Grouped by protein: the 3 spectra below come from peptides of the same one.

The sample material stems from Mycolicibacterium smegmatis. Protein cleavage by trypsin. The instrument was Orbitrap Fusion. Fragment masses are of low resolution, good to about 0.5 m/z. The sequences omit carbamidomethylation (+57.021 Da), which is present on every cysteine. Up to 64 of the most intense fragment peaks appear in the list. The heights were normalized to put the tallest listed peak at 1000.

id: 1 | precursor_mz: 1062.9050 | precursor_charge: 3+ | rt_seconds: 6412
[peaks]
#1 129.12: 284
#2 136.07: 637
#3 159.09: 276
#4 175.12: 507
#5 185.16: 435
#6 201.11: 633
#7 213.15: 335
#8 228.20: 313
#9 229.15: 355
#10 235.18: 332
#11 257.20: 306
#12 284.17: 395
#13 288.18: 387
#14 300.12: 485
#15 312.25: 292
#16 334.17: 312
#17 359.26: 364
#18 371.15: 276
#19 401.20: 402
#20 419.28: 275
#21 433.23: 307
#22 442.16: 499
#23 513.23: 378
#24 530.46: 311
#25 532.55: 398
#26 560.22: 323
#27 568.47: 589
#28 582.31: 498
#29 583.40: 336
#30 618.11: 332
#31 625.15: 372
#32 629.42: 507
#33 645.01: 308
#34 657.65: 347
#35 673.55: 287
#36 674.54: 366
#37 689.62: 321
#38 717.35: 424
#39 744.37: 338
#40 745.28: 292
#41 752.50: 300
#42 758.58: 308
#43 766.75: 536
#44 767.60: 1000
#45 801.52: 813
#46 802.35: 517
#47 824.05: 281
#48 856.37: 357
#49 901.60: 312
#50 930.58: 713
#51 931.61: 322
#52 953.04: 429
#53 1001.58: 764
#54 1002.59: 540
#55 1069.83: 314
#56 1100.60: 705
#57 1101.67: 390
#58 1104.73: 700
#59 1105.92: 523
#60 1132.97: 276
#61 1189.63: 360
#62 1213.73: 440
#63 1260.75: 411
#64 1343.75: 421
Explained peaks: 175.12 y1 +R | 288.18 y2 +L | 530.46 y4 +EL | 629.42 y5 +V | 744.37 y6 +D | 801.52 y7 +G | 930.58 y8 +E | 1001.58 y9 +A | 1100.60 y10 +V | 1213.73 y11 +L | 582.31 b11++ | 674.54 b13++ +AL | 802.35 y7 isotope | 931.61 y8 isotope | 1002.59 y9 isotope | 1101.67 y10 isotope
Ranking:
1. VPALHNTSTLEALNAIGAAELVAEGDVELLR, near certain, 99%

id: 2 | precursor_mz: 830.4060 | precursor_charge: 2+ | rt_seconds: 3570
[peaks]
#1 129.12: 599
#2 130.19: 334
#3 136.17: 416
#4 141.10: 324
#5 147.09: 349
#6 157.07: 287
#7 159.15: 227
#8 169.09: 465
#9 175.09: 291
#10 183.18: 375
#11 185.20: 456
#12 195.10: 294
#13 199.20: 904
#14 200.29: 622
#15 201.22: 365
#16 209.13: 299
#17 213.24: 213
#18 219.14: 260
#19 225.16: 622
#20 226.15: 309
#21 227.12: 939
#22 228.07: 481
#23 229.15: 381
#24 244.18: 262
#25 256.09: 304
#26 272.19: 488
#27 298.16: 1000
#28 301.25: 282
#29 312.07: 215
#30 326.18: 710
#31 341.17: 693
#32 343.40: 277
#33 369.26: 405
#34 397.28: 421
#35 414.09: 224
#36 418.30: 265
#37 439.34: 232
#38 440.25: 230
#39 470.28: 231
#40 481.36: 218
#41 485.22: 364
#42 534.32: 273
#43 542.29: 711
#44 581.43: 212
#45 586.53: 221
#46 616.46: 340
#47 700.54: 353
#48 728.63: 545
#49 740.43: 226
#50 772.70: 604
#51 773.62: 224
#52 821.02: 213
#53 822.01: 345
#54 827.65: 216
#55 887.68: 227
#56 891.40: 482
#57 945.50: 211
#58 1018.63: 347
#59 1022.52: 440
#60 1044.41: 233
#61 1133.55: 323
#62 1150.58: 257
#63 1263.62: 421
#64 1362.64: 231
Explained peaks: 147.09 y1 +K | 244.18 y2 +P | 301.25 y3 +G | 485.22 y5 +PS | 542.29 y6 +G | 891.40 y9 +YAD | 1022.52 y10 +M | 1150.58 y11 +Q | 1263.62 y12 +I | 1362.64 y13 +V | 169.09 b2 +AP | 298.16 b3 +E | 397.28 b4 +V | 129.12 y1-H2O | 141.10 a2 | 369.26 a4 | 136.17 immonium Y
Ranking:
1. APEVIQMYADGPSGPK, near certain, 99%

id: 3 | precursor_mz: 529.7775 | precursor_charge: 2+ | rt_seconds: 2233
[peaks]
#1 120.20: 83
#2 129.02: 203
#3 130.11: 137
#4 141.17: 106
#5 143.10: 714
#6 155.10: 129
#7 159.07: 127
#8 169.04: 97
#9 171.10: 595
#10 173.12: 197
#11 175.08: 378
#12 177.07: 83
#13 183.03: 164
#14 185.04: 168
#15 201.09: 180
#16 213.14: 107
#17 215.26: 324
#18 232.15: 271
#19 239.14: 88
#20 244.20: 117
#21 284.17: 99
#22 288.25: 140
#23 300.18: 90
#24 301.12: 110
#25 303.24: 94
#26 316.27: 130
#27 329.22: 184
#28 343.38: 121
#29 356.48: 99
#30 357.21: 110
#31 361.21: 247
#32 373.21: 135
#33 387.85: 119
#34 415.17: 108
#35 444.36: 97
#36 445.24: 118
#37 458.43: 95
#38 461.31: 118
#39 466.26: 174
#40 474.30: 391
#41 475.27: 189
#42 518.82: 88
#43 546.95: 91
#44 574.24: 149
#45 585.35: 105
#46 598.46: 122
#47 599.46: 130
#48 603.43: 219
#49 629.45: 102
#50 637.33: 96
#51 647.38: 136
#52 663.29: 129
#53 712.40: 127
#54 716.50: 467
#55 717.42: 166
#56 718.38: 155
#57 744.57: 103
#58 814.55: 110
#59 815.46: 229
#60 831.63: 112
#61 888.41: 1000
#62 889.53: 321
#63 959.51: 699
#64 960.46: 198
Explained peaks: 175.08 y1 +R | 361.21 y3 +GE | 474.30 y4 +L | 603.43 y5 +E | 716.50 y6 +L | 888.41 y8 +GD | 959.51 y9 +A | 171.10 b2 +VA | 585.35 b6 | 143.10 a2 | 717.42 y6 isotope | 889.53 y8 isotope | 960.46 y9 isotope
Ranking:
1. VAGDLELGER, near certain, 99%

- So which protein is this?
  Bifunctional glutamine synthetase adenylyltransferase/adenylyl-removing enzyme (glnE, A0R082).

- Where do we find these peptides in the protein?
  APEVIQMYADGPSGPK (614-629), VAGDLELGER (821-830), VPALHNTSTLEALNAIGAAELVAEGDVELLR (900-930).

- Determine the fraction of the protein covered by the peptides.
  They account for 57 of the protein's 999 residues (6%).